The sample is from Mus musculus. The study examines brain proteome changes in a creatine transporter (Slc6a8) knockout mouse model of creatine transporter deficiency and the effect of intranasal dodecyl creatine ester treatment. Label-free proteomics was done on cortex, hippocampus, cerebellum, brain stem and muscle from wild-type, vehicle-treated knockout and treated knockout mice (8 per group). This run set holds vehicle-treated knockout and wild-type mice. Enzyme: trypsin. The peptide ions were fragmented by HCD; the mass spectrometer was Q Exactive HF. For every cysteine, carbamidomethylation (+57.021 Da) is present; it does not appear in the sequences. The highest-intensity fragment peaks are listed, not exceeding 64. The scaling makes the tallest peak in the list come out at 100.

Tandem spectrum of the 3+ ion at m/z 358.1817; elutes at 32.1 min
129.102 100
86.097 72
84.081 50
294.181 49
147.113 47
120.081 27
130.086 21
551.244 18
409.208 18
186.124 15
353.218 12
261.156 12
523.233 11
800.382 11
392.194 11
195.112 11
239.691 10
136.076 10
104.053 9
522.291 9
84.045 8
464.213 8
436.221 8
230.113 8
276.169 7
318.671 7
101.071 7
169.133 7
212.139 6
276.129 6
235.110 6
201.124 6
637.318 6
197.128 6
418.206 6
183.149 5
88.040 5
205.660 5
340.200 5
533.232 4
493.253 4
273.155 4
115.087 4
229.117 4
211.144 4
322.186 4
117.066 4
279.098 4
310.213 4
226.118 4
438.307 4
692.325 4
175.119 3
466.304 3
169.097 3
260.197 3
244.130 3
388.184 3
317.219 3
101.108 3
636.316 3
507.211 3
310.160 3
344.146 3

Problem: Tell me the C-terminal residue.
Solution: The residue is lysine (K).

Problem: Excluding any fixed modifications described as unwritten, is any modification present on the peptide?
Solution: Negative.

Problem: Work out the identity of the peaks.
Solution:
84.08 → imm. K-NH3
86.10 → imm. L/I
88.04 → imm. D
101.11 → imm. K
117.07 → a2
120.08 → imm. F
129.10 → y1-H2O
130.09 → y1-NH3
136.08 → imm. Y
147.11 → y1
186.12 → GK internal
201.12 → DL-CO internal
229.12 → DL internal
273.16 → b3
276.13 → b5++
276.17 → y2-H2O
279.10 → YD internal
294.18 → y2
310.16 → y5-H2O++
344.15 → DLD internal
409.21 → y3
418.21 → b4-H2O
436.22 → b4
464.21 → GKYD internal
493.25 → y8++
507.21 → YDLD internal
522.29 → y4
533.23 → b5-H2O
551.24 → b5
637.32 → y5
800.38 → y6

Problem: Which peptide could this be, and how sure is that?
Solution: SGKYDLDFK
Chance of being right: 99%
Also possible: none in contention
Likely interfering peptide: IKPVLMMNK, charge 3, m/z 358.54; its peaks: y2 261.16, y3 392.19, b4 438.31, y4 523.23, y5 636.32